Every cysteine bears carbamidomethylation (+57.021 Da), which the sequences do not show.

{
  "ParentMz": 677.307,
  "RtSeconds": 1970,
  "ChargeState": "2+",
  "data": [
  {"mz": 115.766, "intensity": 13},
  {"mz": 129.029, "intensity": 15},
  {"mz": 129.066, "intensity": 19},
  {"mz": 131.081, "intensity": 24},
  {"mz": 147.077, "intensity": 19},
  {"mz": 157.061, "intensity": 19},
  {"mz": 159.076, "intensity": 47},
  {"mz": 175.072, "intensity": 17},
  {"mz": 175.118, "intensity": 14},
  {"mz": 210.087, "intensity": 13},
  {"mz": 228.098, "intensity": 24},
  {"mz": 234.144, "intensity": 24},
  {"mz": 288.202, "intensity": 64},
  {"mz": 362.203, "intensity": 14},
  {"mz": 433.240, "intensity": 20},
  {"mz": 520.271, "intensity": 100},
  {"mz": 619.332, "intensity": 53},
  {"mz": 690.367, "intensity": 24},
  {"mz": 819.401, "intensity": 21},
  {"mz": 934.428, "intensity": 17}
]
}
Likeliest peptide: ASSSSDEAVSAQSK
Certainty: 0.99
Molecular formula: C52H88N16O26; Matched intensity: 69%; Bond coverage: 7 of 13; Precursor neutral mass: 1352.599 Da
Ions assigned: 131.081 = a2 | 147.077 = internal-SS-CO | 157.061 = internal-SS-H2O | 159.076 = b2 | 175.072 = internal-SS | 228.098 = b3-H2O | 234.144 = y2 | 362.203 = y3 | 433.240 = y4 | 520.271 = y5 | 619.332 = y6 | 690.367 = y7

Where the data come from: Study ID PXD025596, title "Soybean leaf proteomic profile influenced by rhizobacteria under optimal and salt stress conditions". The sample material stems from Glycine max. Soybean seeds were inoculated with the rhizobacteria Rhizobium sp. SL42, Hydrogenophaga sp. SL48, or both, with or without Bradyrhizobium japonicum, and grown under optimal or 150 mM NaCl conditions. Leaf proteomes were compared between inoculated and control plants to study growth promotion and salt stress responses. The sample: material: leaf; setting: growth chamber, vermiculite; time: 28 days after planting. The digestion used trypsin. Acquisition was done on Q Exactive HF.